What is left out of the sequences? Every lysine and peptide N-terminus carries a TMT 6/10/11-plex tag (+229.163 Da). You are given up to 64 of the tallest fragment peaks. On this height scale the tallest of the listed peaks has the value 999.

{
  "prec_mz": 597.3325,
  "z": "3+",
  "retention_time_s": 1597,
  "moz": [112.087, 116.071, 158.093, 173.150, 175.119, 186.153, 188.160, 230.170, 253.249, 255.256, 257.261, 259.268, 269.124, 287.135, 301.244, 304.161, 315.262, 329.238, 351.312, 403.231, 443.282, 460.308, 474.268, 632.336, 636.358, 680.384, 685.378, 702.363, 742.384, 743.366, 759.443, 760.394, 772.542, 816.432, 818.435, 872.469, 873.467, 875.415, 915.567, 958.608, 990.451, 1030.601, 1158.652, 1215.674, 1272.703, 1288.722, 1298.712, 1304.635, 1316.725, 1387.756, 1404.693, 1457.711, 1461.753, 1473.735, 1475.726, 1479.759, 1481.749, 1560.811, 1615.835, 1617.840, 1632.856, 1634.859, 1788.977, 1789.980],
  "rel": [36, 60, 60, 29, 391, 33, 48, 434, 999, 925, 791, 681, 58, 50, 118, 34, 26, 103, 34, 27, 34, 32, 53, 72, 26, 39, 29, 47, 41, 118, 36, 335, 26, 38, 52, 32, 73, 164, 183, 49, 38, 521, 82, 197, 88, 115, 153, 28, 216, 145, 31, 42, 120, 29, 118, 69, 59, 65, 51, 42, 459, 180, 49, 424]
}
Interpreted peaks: {"y1 +R": 175.12, "y2 +E": 304.16, "y3 +V": 403.23, "y4 +A": 474.27, "y6 +GT": 632.34, "y7 +Q": 760.39, "y8 +D": 875.42, "y9 +D": 990.45, "y11 +NK": 1461.75, "b1 +V": 329.24, "b2 +N": 443.28, "b4 +KD": 915.57, "b5 +D": 1030.60, "b6 +Q": 1158.65, "b7 +G": 1215.67, "b8 +T": 1316.73, "b9 +A": 1387.76, "y1-NH3": 158.09, "y2-NH3": 287.14, "y7-H2O": 742.38, "y7-NH3": 743.37, "b8-H2O": 1298.71, "b9-H2O 2+": 685.38, "a1": 301.24, "a3": 772.54, "a8": 1288.72, "precursor": 1789.98, "int. NKDD": 702.36, "imm R-NH3": 112.09, "intact tag": 230.17}
Hits:
1. VNKDDQGTAVER 99%
Modifications: only the fixed ones
Elemental formula: C69[13C]8H130N20[15N]2O26
Precursor mass error: +1.2 ppm
Intensity explained: 45%
Bond coverage: 11 of 11
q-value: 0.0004

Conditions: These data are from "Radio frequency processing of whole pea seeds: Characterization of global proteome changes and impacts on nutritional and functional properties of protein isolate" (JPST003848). The sample was obtained from Lathyrus oleraceus subsp. oleraceus. The sample: material: seed protein isolate. Digestion of the proteins employed trypsin. MS/MS acquired on Q Exactive.